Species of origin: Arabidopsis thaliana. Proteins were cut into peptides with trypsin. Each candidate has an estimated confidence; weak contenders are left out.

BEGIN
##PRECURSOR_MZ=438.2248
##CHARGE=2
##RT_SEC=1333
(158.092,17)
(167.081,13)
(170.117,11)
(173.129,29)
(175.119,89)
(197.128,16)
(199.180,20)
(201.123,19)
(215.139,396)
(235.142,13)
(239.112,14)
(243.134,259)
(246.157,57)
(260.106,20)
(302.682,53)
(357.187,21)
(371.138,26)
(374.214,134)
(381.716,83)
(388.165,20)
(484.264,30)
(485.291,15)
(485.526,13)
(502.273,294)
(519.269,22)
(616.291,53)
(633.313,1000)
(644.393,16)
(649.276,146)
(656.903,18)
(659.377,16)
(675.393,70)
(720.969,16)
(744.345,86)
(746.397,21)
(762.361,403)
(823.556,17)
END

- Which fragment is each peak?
  175.119 -> y1 +R, 246.157 -> y2 +A, 374.214 -> y3 +Q, 502.273 -> y4 +Q, 633.313 -> y5 +M, 762.361 -> y6 +E, 243.134 -> b2 +LE, 158.092 -> y1-17, 357.187 -> y3-17, 484.264 -> y4-18, 616.291 -> y5-17, 744.345 -> y6-18, 215.139 -> a2, 260.106 -> int. MQ, 388.165 -> int. MQQ

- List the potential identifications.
  LEMQQAR [0.99]

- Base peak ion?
  m/z 633.313 represents y5, namely the last 5 residues (MQQAR), charge 1+.